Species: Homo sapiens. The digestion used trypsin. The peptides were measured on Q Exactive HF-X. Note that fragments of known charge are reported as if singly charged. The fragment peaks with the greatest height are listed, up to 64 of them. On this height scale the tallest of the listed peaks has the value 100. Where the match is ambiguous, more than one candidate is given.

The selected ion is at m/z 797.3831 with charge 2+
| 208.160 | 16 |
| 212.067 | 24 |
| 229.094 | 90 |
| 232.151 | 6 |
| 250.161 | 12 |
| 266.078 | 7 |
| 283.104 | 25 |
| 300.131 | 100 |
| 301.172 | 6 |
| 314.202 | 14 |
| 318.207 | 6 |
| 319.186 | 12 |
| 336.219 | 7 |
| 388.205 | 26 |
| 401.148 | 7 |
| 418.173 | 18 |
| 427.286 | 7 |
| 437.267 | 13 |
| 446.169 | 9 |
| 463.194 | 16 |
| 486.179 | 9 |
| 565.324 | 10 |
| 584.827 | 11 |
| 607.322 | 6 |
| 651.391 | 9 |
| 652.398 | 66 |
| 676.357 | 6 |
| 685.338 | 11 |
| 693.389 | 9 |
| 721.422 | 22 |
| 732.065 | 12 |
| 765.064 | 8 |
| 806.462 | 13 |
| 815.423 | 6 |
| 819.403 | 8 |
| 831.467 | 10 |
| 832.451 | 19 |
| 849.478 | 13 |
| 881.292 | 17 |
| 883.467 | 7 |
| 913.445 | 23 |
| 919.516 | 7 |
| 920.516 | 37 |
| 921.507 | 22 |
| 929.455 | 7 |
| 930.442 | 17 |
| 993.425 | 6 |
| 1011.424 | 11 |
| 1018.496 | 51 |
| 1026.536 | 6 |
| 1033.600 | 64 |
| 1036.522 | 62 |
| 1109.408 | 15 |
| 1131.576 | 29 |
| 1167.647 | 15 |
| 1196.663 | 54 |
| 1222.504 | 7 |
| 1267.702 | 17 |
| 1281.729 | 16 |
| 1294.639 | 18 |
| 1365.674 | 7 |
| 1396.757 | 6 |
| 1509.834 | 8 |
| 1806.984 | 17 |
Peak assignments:
y2+ +YK[+4.0251]	314.20
y3+ +L	427.29
y5+ +PQ	652.40
y6+ +S[+79.9663]	819.40
y8+ +AQ	1018.50
y9+ +L	1131.58
y10+ +Y	1294.64
y11+ +A	1365.67
b2+ +NN	229.09
b3+ +A	300.13
b4+ +Y	463.19
y6-H3PO4+	721.42
y7-H3PO4+	849.48
y8-H3PO4+	920.52
y9-H3PO4+	1033.60
y10-H3PO4+	1196.66
y11-H3PO4+	1267.70
b2-NH3+	212.07
b3-NH3+	283.10
b4-NH3+	446.17
Match: NNAYLAQS[+79.9663]PQLYK[+4.0251]
Estimated probability: 0.99
Other contenders: none in contention
Elemental formula: C68H101[2H]4N18O24P
Share of listed intensity explained: 55%
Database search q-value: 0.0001
Protein match: Aspartate--tRNA ligase, cytoplasmic (DARS1, P14868)
Protein positions: 242-254
Neutral mass: 1592.752 Da
Order not shown by the fragments: A6-Q7, P9-Q10, Y12-K13